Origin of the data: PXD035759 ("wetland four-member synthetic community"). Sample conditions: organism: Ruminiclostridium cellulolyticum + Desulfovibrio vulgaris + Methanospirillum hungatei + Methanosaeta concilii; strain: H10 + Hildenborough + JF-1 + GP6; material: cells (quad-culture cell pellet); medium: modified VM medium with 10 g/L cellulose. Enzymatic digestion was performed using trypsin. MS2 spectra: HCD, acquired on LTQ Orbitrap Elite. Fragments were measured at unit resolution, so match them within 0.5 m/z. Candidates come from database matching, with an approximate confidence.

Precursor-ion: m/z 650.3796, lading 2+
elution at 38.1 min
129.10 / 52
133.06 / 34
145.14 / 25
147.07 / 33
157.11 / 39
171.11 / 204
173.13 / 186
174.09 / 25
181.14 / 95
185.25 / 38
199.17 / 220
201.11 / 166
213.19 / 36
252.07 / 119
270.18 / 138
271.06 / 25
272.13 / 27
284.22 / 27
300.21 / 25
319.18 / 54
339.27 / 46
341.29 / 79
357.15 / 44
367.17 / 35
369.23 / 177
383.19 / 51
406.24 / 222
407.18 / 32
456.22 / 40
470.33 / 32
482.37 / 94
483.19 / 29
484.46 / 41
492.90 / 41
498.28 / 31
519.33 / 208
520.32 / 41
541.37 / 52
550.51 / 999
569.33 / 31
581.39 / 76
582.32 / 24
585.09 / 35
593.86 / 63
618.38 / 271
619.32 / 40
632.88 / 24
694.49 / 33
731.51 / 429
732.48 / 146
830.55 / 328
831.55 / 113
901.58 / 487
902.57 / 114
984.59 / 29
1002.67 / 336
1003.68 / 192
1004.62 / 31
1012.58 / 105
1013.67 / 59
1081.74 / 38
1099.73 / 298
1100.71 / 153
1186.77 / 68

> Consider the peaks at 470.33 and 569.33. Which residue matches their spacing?
A gap of 99.00 fits valine (V), residue mass 99.07.

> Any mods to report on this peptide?
No modification to report.

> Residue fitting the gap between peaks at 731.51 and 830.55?
Difference 99.04, in line with valine (V) (residue mass 99.07).

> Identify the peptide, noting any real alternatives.
ISPTAVLVISGDK (near certain)

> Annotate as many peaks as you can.
129.10,y1-H2O
147.07,y1
173.13,a2
201.11,b2
270.18,a3
319.18,y3
406.24,y4
407.18,y4 13C
470.33,b5
519.33,y5
520.32,y5 13C
550.51,y11++
569.33,b6
593.86,y12++
618.38,y6
619.32,y6 13C
731.51,y7
732.48,y7 13C
830.55,y8
831.55,y8 13C
901.58,y9
902.57,y9 13C
984.59,y10-H2O
1002.67,y10
1003.68,y10 13C
1081.74,y11-H2O
1099.73,y11
1100.71,y11 13C
1186.77,y12

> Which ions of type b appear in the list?
b2, b5 and b6.

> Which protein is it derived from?
Sporulation protein YtfJ (Ccel_0378, B8I5U6, Ruminiclostridium cellulolyticum), residues 75 to 87.